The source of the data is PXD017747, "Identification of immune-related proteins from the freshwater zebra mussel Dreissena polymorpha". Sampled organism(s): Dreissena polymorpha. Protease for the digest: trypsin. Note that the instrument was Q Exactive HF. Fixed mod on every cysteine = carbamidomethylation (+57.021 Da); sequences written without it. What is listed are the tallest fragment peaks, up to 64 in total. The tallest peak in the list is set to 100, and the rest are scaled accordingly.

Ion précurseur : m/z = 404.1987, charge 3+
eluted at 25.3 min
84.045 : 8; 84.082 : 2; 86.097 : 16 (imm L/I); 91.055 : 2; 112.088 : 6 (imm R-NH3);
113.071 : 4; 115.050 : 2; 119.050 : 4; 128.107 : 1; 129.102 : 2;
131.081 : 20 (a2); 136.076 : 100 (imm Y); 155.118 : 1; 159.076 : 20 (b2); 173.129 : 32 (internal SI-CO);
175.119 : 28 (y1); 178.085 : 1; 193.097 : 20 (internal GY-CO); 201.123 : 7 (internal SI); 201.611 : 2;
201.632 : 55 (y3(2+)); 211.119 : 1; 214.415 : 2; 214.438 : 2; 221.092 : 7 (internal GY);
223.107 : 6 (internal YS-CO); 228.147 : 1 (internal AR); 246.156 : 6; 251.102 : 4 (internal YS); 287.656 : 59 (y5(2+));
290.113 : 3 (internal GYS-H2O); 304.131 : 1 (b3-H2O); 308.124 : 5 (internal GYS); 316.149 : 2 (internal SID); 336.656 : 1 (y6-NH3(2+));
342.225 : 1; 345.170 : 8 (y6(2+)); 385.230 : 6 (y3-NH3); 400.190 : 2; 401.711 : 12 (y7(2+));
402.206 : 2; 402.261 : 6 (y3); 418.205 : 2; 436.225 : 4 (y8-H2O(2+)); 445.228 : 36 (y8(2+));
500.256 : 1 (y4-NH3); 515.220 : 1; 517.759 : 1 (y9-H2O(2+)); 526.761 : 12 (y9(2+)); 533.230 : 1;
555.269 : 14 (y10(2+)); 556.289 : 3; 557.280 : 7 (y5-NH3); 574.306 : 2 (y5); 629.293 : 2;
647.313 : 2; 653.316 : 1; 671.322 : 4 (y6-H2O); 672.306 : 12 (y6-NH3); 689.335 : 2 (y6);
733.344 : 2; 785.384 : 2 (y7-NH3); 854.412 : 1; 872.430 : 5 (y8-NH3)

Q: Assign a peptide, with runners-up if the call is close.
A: TGYSIDGDARR
Confidence: secure, 99%